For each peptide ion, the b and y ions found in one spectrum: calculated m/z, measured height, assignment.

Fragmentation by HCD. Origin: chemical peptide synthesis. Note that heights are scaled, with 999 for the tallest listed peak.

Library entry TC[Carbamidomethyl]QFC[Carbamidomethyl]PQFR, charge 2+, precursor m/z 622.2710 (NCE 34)
854.398 [999] y6
547.299 [982] y4
982.456 [951] y7
707.329 [582] y5
262.086 [465] b2
175.119 [358] y1
390.144 [140] b3
322.187 [123] y2
537.213 [74] b4
450.246 [53] y3
1142.487 [32] y8
274.153 [31] y4++

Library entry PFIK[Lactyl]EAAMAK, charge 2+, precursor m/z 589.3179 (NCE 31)
147.113 [999] y1
245.128 [665] b2
218.150 [629] y2
820.423 [357] y7
933.507 [257] y8
1080.576 [155] y9
620.307 [134] y6
420.228 [116] y4
349.190 [110] y3
829.445 [98] b7
491.265 [81] y5
758.408 [66] b6
558.329 [55] b4
379.708 [36] b6++
687.371 [19] b5

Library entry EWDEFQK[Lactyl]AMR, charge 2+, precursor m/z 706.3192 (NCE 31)
1096.509 [999] y8
705.371 [827] y5
175.119 [820] y1
577.313 [757] y4
852.440 [663] y6
377.197 [605] y3
981.482 [336] y7
306.159 [287] y2
426.723 [180] y6++
431.156 [102] b3
560.199 [51] b4
641.798 [49] y9++
1106.479 [13] b8
1282.589 [10] y9
835.326 [5] b6

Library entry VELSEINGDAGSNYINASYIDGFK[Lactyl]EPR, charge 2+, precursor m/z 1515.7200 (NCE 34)
805.420 [999] y6
272.172 [729] y2
1468.707 [339] y12
920.447 [327] y7
1283.627 [274] y10
229.118 [262] b2
1033.531 [195] y8
601.330 [161] y4
1196.595 [148] y9
1581.791 [146] y13
1354.664 [140] y11
342.202 [122] b3
401.214 [118] y3
558.277 [114] b5
175.119 [93] y1
748.399 [65] y5
1744.854 [54] y14
429.234 [52] b4
1858.897 [34] y15
671.361 [31] b6
1945.929 [18] y16
957.452 [17] b9
842.425 [13] b8

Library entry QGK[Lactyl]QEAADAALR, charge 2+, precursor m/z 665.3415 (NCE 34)
687.378 [999] y7
816.421 [972] y8
944.480 [820] y9
430.277 [714] y4
616.341 [549] y6
386.203 [464] b3
175.119 [359] y1
545.304 [324] y5
1144.596 [192] y10
1201.617 [177] y11
359.240 [124] y3
288.203 [106] y2
186.087 [89] b2
572.801 [48] y10++
514.262 [23] b4
643.305 [19] b5
714.342 [12] b6
785.379 [11] b7
486.225 [7] b9++

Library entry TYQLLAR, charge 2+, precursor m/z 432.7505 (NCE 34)
175.119 [999] y1
600.383 [848] y5
472.324 [481] y4
359.240 [207] y3
246.156 [178] y2
763.446 [110] y6
265.118 [61] b2
393.177 [28] b3

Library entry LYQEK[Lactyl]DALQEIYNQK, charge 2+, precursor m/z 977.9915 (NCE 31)
1290.621 [999] b10
389.214 [219] y3
552.278 [124] y4
405.213 [109] b3
665.362 [78] y5
277.155 [63] b2
794.404 [55] y6
147.113 [52] y1
1221.611 [49] y10
922.463 [48] y7
275.171 [43] y2
1106.584 [37] y9
534.256 [31] b4
1035.547 [30] y8
921.449 [30] y14++
711.367 [13] y11++
920.436 [9] b7
581.293 [8] b9++
1403.705 [8] b11
702.356 [8] b11++
611.309 [7] y10++
1550.770 [7] y12
1033.520 [5] b8
1161.579 [5] b9

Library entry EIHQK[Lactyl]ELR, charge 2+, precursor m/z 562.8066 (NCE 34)
441.743 [999] y6++
175.119 [834] y1
745.420 [706] y5
617.362 [420] y4
882.479 [360] y6
288.203 [310] y2
380.193 [146] b3
417.246 [91] y3
708.367 [83] b5
498.285 [62] y7++
373.214 [50] y5++

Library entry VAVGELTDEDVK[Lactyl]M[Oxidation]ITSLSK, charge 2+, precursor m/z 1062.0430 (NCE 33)
456.245 [999] b5
1554.757 [443] y13
569.329 [315] b6
1209.640 [280] y10
1338.682 [225] y11
1667.841 [183] y14
147.113 [109] y1
171.113 [89] b2
914.447 [61] b9
270.181 [17] b3
785.404 [16] b8

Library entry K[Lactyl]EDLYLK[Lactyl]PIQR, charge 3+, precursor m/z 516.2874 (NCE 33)
513.314 [999] y4
445.193 [160] b3
257.161 [124] y4++
175.119 [121] y1
713.430 [114] y5
558.277 [113] b4
721.340 [95] b5
416.262 [75] y3
303.178 [68] y2
834.424 [63] b6
330.166 [60] b2
826.515 [34] y6
357.219 [28] y5++

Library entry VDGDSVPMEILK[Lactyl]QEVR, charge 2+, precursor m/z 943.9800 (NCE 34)
1314.709 [999] y10
175.119 [301] y1
957.573 [107] y7
844.489 [90] y6
731.405 [87] y5
1217.656 [76] y9
1086.615 [60] y8
215.103 [53] b2
474.183 [52] b5
274.187 [50] y2
531.289 [46] y4
1413.777 [35] y11
387.151 [26] b4

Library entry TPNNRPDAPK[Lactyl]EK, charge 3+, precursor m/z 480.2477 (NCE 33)
620.818 [999] y10++
669.344 [531] y11++
563.796 [258] y9++
573.324 [255] y4
644.361 [220] y5
276.155 [108] y2
856.441 [105] y7
147.113 [103] y1
287.166 [64] y4++
476.271 [55] y3
199.108 [54] b2
506.775 [36] y8++
398.191 [27] b7++
1163.580 [21] b10
795.374 [20] b7
866.411 [19] b8
759.388 [19] y6
292.151 [17] b5++
583.295 [17] b5
582.294 [16] b10++
313.151 [14] b3

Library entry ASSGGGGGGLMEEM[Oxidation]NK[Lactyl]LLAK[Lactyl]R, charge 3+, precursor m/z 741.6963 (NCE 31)
446.272 [999] y3
672.440 [909] y5
559.356 [868] y4
175.119 [527] y1
375.235 [348] y2
986.599 [213] y7
159.076 [153] b2
872.556 [137] y6
701.321 [120] b10
1351.525 [83] b15
776.324 [72] b16++
961.404 [65] b12
832.362 [60] b11
1090.447 [51] b13
360.151 [45] b5
1133.635 [39] y8
1391.720 [36] y10
588.237 [30] b9
1262.677 [28] y9
417.173 [26] b6
246.108 [24] b3
1024.985 [23] b20++
280.182 [23] y4++
303.130 [22] b4
474.194 [20] b7
567.321 [20] y8++
336.724 [19] y5++
631.842 [17] y9++
436.782 [13] y6++
493.803 [12] y7++
1237.482 [11] b14
761.884 [11] y11++
818.426 [6] y12++
531.216 [5] b8
989.490 [4] y18++
960.979 [2] y17++

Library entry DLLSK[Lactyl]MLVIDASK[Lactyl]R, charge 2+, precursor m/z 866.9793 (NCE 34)
175.119 [999] y1
1104.608 [562] y9
860.484 [529] y7
761.415 [499] y6
229.118 [448] b2
973.568 [415] y8
648.331 [370] y5
1391.756 [308] y11
533.304 [228] y4
1304.724 [215] y10
1558.840 [203] b13
342.202 [155] b3